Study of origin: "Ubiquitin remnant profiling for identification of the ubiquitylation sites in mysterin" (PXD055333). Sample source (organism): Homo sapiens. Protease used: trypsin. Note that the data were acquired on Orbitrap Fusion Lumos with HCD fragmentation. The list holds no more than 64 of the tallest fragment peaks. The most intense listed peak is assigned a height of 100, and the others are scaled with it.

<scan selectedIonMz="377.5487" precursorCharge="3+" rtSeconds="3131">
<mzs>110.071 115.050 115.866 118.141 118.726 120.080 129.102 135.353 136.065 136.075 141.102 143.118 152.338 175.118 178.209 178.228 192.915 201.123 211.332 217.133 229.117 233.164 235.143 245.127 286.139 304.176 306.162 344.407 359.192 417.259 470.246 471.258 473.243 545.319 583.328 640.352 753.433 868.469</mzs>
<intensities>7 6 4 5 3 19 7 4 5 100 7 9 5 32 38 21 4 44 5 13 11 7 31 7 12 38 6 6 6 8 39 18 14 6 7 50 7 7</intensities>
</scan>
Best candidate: PFLDIQK(+114.04)R, probability 0.98
Mods: a diglycine remnant of ubiquitin on K7; Molecular formula: C51H83N15O14; Precursor mass error: -0.1 ppm; Matched intensity: 22%; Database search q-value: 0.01; From protein: NADH dehydrogenase [ubiquinone] iron-sulfur protein 5 (NDUFS5, O43920)
Peak annotations:
- 120.080: F immonium
- 175.118: y1+
- 217.133: a2+
- 245.127: b2+
- 417.259: y2+
- 470.246: b7-NH3++
- 473.243: b4+
- 545.319: y3+